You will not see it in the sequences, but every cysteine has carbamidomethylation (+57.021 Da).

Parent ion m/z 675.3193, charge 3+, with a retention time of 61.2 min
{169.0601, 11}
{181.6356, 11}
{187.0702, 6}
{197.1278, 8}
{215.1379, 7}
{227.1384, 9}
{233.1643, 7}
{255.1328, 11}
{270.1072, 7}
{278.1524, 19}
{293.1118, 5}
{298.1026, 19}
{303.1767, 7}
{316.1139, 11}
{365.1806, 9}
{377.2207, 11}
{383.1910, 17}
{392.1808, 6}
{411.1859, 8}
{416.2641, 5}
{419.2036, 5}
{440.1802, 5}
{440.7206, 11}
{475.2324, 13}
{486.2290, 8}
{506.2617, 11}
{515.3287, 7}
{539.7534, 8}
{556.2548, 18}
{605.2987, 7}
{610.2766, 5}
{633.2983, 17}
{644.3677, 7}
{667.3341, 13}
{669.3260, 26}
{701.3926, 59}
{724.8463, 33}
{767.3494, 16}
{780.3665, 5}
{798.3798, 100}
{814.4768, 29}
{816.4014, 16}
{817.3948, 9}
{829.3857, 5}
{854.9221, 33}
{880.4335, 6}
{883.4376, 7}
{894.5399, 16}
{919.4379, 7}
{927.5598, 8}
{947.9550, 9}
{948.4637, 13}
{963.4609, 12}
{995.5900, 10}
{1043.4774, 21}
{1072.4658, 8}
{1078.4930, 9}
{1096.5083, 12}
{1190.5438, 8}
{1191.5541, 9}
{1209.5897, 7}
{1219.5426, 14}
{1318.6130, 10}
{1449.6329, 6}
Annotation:
278.1524 → y2 +MK
377.2207 → y3 +V
506.2617 → y4 +E
669.3260 → y5 +Y
816.4014 → y6 +F
963.4609 → y7 +F
1078.4930 → y8 +D
539.7534 → y8++
667.3341 → y10++ +RV
724.8463 → y11++ +D
798.3798 → y12++ +F
854.9221 → y13++ +I
919.4379 → y14++ +E
947.9550 → y15++ +G
187.0702 → b2 +EG
316.1139 → b3 +E
169.0601 → b2-H2O
298.1026 → b3-H2O
411.1859 → b4-H2O
829.3857 → b7-H2O
1043.4774 → b9-H2O
1190.5438 → b10-H2O
293.1118 → internal YE
392.1808 → internal YEV
419.2036 → internal FDR
440.1802 → internal FYE
486.2290 → internal DRVD
948.4637 → y15++ iso1
1191.5541 → b10-H2O iso1
Likeliest peptide: EGEIFDRVDFFYEVMK
Assignment confidence: 99%
Mods: none; Chemical formula: C94H134N20O28S; Error: -1.8 ppm; Share of listed intensity explained: 52%; Source protein: Uncharacterized protein YML020W (YML020W, Q03722); Protein's organism: Saccharomyces cerevisiae; Observed mass: 2022.936 Da; Order not fixed by the main ion series: R7-V8, M15-K16

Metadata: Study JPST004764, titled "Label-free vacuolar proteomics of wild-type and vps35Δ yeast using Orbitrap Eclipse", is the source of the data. The sample is from Saccharomyces cerevisiae. Vacuole isolation from stationary-phase cells; digestion with the Preomics iST kit; label-free DDA on an Orbitrap Eclipse with FAIMS (-45/-65 V); Proteome Discoverer search against UniProt yeast, 1% FDR. Proteolysis was carried out with trypsin. Acquired on Orbitrap Eclipse with HCD.